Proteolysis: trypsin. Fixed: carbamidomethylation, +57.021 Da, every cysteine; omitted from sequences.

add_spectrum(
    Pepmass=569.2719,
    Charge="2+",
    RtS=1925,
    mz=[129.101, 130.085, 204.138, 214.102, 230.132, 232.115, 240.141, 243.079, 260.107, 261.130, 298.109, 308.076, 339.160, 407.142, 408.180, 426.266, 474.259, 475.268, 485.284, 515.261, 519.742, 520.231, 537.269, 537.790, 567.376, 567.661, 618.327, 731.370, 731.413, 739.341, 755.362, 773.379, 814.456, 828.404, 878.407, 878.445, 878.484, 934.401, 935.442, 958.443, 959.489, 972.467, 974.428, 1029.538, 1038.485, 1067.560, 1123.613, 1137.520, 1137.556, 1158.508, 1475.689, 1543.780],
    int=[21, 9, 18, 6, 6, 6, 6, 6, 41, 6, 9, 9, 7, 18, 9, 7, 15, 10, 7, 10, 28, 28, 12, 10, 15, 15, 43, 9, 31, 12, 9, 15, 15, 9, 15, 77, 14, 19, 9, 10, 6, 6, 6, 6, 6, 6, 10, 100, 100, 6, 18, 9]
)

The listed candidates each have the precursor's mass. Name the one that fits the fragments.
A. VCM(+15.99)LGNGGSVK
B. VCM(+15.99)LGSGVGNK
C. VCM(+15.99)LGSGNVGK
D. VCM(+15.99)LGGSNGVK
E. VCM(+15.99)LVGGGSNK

(C)
Count of matched b and y ions: 8 for A, 9 for B, 11 for C, 8 for D and 8 for E.

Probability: 99%
Annotated peaks: y2 = 204.138, y5 = 474.259, y7 = 618.327, y8 = 731.413, y9 = 878.445, y10 = 1038.485, y10++ = 519.742, b2 = 260.107, b3 = 407.142, b4 = 520.231, b9 = 934.401, y1-NH3 = 130.085, b10-NH3 = 974.428, a2 = 232.115